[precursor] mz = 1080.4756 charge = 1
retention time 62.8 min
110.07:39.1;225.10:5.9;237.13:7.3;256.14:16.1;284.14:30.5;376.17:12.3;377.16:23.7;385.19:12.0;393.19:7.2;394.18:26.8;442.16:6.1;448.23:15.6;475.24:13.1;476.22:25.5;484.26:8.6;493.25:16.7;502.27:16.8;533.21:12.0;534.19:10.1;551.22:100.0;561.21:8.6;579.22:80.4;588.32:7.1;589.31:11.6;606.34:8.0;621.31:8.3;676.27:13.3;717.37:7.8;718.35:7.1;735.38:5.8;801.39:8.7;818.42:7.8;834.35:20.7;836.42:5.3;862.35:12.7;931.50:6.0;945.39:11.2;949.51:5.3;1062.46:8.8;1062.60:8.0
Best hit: [-17.0265]-QTNDHPWTV
Match probability: 0.99
Chemical formula: C48H65N13O16
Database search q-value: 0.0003
Protein's organism: Homo sapiens
Precursor neutral mass: 1079.468 Da
Order not shown by the fragments: Q1-D4, T8-V9
Assigned peaks: imm(H) at 110.07, int. PWT at 385.19, b4 at 442.16, y4-H2O at 484.26, y4 at 502.27, a5 at 551.22, b5-H2O at 561.21, b5 at 579.22, y5-H2O at 621.31, b6 at 676.27, a7 at 834.35, b7 at 862.35, b8-H2O at 945.39, p-H2O at 1062.46

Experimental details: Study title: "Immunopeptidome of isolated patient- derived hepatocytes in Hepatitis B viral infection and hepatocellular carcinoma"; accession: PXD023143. The sample was sourced from Homo sapiens. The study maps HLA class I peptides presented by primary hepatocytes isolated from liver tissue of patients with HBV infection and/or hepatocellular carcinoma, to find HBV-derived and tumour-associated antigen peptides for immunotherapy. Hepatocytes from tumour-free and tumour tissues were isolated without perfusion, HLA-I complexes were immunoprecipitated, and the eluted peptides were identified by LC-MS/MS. Recorded for this sample: extract: HLA-I bound peptides (immunoprecipitation). No enzymatic digestion preceded the measurement of these peptides. Peptides were fragmented with HCD and the spectra were recorded on Orbitrap Fusion Lumos.